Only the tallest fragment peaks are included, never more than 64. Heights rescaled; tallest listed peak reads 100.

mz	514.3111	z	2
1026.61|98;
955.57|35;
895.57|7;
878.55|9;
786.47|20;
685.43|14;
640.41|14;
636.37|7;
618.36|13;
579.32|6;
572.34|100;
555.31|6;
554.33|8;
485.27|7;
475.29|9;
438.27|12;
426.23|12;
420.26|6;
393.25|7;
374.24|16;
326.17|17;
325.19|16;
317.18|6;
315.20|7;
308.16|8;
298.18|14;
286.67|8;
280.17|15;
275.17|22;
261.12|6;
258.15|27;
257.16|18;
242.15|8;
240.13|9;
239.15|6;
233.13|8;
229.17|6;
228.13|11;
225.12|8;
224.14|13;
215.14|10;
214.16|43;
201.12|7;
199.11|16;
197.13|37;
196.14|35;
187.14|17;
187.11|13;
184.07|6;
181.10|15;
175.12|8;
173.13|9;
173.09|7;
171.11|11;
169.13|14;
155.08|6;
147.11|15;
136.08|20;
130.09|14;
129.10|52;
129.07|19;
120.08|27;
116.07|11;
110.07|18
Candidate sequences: {"QITLPTVQK": "99%"}
Modified residues: none; Chemical formula: C46H82N12O14; Precursor mass error: +0.3 ppm; Matched intensity: 47%; Cleavages seen: 7 of 8; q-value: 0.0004; From protein: Protein Niban 1 (NIBAN1, Q9BZQ8); Protein's organism: Homo sapiens; Precursor neutral mass: 1026.608 Da; Residues whose order the peaks leave open: Q1-I2
Peaks accounted for:
y1-H2O: 129.10
y1-NH3: 130.09
y1: 147.11
a2: 214.16
b2-H2O: 224.14
b2-NH3: 225.12
b2: 242.15
y2-H2O: 257.16
y2-NH3: 258.15
y2: 275.17
int PTV-H2O: 280.17
y5++: 286.67
int PTV: 298.18
a3: 315.20
b3-H2O: 325.19
b3-NH3: 326.17
y3: 374.24
int PTVQ: 426.23
b4-H2O: 438.27
y4: 475.29
y5-H2O: 554.33
y5-NH3: 555.31
y5: 572.34
b6-H2O: 636.37
y6: 685.43
y7: 786.47

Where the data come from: Species: Homo sapiens. Experimental condition: material: lung tumor tissue; clinical group: non-small cell lung carcinoma; extract: MHC class I immunoprecipitation (W6/32), eluted peptides. The peptides under study were measured in the absence of a protease digestion step. These spectra were measured on orbitrap.